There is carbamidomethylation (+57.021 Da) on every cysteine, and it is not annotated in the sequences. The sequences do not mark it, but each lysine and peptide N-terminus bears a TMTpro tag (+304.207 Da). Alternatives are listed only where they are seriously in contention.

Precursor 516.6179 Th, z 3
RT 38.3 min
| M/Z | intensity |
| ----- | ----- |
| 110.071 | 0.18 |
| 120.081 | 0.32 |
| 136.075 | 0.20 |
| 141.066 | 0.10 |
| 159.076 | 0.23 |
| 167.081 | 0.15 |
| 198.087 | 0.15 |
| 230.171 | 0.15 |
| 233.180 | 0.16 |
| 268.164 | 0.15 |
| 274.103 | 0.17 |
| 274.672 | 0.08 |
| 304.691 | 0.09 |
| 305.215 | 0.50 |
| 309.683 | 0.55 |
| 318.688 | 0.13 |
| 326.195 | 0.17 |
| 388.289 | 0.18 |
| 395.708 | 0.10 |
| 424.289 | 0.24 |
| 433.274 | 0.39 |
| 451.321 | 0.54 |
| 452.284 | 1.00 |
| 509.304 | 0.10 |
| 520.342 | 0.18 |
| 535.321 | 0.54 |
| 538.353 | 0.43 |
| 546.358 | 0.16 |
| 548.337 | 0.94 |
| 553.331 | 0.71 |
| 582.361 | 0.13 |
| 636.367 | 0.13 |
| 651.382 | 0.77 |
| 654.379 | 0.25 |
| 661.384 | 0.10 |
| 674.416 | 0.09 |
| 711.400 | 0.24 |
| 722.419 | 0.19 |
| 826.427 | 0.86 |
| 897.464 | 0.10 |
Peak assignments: y1 (451.32), y2 (520.34), y3 (651.38), y3++ (326.20), y4 (722.42), b1 (452.28), b2 (553.33), b3 (654.38), b4 (711.40), b5 (826.43), b6 (897.46), b2-H2O (535.32), b3-H2O (636.37), a1 (424.29), int(TG-H2O) (141.07), int(TG) (159.08), int(TGD) (274.10), F immonium (120.08), cleaved tag (305.22)
Sequence: FTTGDAMS[Dehydrated]K
Certainty: 75%
Next best: none in contention
Measured neutral mass: 1546.832 Da

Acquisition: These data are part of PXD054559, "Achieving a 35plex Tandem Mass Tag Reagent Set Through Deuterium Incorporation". Taxonomy: Homo sapiens. Sample conditions: material: cells. Protease used: trypsin. Fragmentation was carried out by HCD.